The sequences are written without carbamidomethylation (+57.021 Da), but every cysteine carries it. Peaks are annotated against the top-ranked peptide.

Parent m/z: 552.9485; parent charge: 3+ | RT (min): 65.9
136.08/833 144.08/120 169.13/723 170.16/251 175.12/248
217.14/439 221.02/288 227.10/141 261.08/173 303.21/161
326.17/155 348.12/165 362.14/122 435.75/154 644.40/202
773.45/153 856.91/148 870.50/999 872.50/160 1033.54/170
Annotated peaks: 175.12: y1 +R | 303.21: y2 +K | 644.40: y5 +VLE | 773.45: y6 +E | 870.50: y7 +P | 435.75: y7++ | 217.14: a2 | 227.10: internal PE | 326.17: internal PEV | 136.08: immonium Y
Peptide: IMESYYPEVLEKR, good, 90%
Precursor error: +0.5 ppm | Bond coverage: 5 of 12 | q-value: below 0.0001 | Source protein: Alanine--tRNA ligase (alaS, Q04JW5) | Location: 337-349 | Neutral mass: 1655.824 Da | Stretches of unproven order: I1-Y6, V9-E11

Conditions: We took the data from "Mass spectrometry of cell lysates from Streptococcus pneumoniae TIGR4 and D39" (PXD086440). The study's record names Streptococcus pneumoniae TIGR4 and Streptococcus pneumoniae D39. Cell lysates of Streptococcus pneumoniae strains TIGR4, a TIGR4 prp deletion mutant and D39 were fractionated by size-exclusion chromatography to identify an unknown protease. Protein bands from SDS-PAGE of the collected fractions were excised and identified by LC-MS/MS. Experimental condition: strain: TIGR4; genotype: wild type; material: cell lysate; extract: size-exclusion fractions 4-5, >10 kDa, SDS-PAGE band. The protease here was trypsin. Run on Q Exactive HF.